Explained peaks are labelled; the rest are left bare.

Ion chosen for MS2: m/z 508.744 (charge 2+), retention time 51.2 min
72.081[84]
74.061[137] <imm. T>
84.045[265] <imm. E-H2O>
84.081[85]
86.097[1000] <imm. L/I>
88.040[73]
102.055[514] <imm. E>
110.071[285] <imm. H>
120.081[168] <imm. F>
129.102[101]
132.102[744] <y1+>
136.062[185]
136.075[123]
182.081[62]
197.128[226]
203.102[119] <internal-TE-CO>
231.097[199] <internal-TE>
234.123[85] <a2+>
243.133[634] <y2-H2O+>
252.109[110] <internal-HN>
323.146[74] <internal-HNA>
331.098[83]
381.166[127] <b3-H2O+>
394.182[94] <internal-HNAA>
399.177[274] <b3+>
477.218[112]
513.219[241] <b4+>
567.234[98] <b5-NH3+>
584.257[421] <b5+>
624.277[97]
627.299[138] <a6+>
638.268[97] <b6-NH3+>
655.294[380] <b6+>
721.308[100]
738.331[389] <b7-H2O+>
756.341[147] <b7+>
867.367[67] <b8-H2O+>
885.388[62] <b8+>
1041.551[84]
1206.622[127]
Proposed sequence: NFHNAATEL
Confidence in the match: high
Protein match: Zinc finger MIZ domain-containing protein 1 (ZMIZ1, Q9ULJ6)

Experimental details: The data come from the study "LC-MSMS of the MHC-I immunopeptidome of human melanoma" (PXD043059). In terms of species, the sample is from Homo sapiens. Sample conditions: extract: MHC class I immunoprecipitated peptides. The peptides went into the measurement without being digested by a protease. The instrument was orbitrap.